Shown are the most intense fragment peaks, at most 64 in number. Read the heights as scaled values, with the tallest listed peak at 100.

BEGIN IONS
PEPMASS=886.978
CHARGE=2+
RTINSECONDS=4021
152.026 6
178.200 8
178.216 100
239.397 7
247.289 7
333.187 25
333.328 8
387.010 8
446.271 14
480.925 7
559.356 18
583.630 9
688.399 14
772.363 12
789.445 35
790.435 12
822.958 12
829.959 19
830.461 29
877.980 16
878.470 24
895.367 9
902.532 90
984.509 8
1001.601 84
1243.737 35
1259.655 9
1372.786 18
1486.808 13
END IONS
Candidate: GAGTNEK(+114.04)VLTEIIASR - 0.99
Modified residues: a diglycine remnant of ubiquitin on K7
Intensity explained: 64%
Backbone bonds with an ion: 11 of 15
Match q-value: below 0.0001
Organism: Homo sapiens
Residues whose order the peaks leave open: G1-A2, G3-T4, A14-R16
Fragment matches: y(3) 333.187, y(4) 446.271, y(5) 559.356, y(6) 688.399, b(7) 772.363, y(7) 789.445, y(14) 2+ 822.958, p-H2O 2+ 877.980, p-NH3 2+ 878.470, y(8) 902.532, b(9) 984.509, y(9) 1001.601, y(10) 1243.737, y(11) 1372.786, y(12) 1486.808

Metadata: The sample was obtained from Homo sapiens. Sample details: strain: HEK293T; material: cells; genotype: mysterin RING finger mutant (H4014N) overexpression; extract: K-ε-GG ubiquitin remnant peptide enrichment. Digestion enzyme: trypsin. Data were collected with HCD fragmentation on Orbitrap Fusion Lumos.